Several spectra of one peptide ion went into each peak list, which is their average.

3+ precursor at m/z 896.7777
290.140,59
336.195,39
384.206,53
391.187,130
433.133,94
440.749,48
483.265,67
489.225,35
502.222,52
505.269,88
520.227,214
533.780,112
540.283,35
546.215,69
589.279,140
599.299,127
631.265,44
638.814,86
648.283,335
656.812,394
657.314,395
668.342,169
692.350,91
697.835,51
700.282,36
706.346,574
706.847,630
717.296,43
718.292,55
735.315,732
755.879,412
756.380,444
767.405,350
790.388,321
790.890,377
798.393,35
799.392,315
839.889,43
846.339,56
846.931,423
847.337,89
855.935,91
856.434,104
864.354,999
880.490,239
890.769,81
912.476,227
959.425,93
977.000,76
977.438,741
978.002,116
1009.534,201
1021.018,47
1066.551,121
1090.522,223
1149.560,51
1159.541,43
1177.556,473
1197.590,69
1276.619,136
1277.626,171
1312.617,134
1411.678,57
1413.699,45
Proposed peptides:
1. HVVFGQVLEGMDVVSLIESQ(deam)ETDR (99%)
Mods: deamidation on Q20 | Matched intensity: 61% | Bond coverage: 19 of 23
Fragment assignments:
290.140	y2
336.195	b3
384.206	b7²⁺
391.187	y3
433.133	EGMD internal
440.749	b8²⁺
483.265	b4
502.222	y4-H2O
505.269	b9²⁺
520.227	y4
533.780	b10²⁺
540.283	b5
599.299	b11²⁺
631.265	y5-H2O
656.812	b12²⁺
657.314	b12²⁺ iso1
668.342	b6
697.835	b13-NH3²⁺
706.346	b13²⁺
706.847	b13²⁺ iso1
718.292	y6-H2O
755.879	b14²⁺
756.380	b14²⁺ iso1
767.405	b7
790.388	b15-H2O²⁺
790.890	b15-NH3²⁺
799.392	b15²⁺
846.931	b16-H2O²⁺
847.337	y7-H2O
855.935	b16²⁺
856.434	b16²⁺ iso1
880.490	b8
890.769	parent-H2O³⁺
912.476	b17²⁺
977.000	b18²⁺
1009.534	b9
1066.551	b10
1149.560	b21²⁺
1197.590	b11
1312.617	b12
1411.678	b13

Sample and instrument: Taxon: Zea mays. Peptide fragmentation: CID.